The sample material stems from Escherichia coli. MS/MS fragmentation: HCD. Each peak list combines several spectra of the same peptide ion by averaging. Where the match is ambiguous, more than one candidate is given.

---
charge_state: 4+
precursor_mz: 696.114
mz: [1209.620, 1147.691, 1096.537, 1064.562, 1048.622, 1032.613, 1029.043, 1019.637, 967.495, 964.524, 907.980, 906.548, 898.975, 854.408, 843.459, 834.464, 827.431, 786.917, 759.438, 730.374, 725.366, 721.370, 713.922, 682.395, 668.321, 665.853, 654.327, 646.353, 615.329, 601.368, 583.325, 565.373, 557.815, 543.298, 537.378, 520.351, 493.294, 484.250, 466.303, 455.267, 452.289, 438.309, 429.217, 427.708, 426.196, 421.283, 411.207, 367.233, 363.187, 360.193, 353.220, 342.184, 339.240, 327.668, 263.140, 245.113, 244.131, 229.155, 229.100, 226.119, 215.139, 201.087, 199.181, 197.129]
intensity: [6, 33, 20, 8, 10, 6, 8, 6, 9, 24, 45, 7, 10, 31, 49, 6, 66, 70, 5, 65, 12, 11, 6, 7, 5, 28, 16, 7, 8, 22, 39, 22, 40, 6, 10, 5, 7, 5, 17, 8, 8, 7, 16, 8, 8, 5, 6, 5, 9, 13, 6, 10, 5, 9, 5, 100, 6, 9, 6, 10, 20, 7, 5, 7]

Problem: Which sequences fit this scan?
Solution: PMLSPQAELELLETDERLDALLER (0.99)

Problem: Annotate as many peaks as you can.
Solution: 201.087: AE internal, 226.119: PQ internal, 229.100: b2, 342.184: b3, 411.207: b4-H2O, 426.196: PQAE internal, 429.217: b4, 493.294: y8++, 557.815: y9++, 601.368: y5, 615.329: y10++, 654.327: b6, 665.853: y11++, 668.321: PQAELE internal, 721.370: y12-H2O++, 725.366: b7, 730.374: y12++, 786.917: y13++, 843.459: y14++, 854.408: b8, 898.975: y15-H2O++, 907.980: y15++, 964.524: y16++, 967.495: b9, 1029.043: y17++, 1064.562: y18++, 1096.537: b10, 1209.620: b11

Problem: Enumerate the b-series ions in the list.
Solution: b2, b3, b4, b6, b7, b8, b9, b10 and b11.